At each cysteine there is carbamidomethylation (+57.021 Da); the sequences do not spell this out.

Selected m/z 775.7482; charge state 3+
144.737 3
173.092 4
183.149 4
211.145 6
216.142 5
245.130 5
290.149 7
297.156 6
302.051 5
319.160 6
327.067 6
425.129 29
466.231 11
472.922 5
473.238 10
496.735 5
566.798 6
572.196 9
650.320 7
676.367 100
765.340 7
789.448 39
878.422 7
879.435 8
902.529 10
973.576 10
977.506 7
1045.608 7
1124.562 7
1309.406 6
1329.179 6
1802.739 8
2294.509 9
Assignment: AAFFTAGSVQLGMAAILPLFDGK (confidence 0.90)
Modified residues: none | Chemical formula: C109H169N25O29S | Monoisotopic mass: 2324.2239 Da | Error: -0.5 ppm | Share of listed intensity explained: 56% | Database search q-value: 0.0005 | Protein's organism: Bdellovibrio bacteriovorus | Order taken from the database: A1-F3, F4-A14, P18-L19, D21-K23
Fragment assignments: 173.092 = int(TA); 183.149 = int(LP-CO); 211.145 = int(LP); 290.149 = b3; 319.160 = y3; 466.231 = y4; 473.238 = int(PLFD); 676.367 = y6; 789.448 = y7; 902.529 = y8; 973.576 = y9

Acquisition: Proteolysis was carried out with trypsin. The spectra were recorded with HCD fragmentation.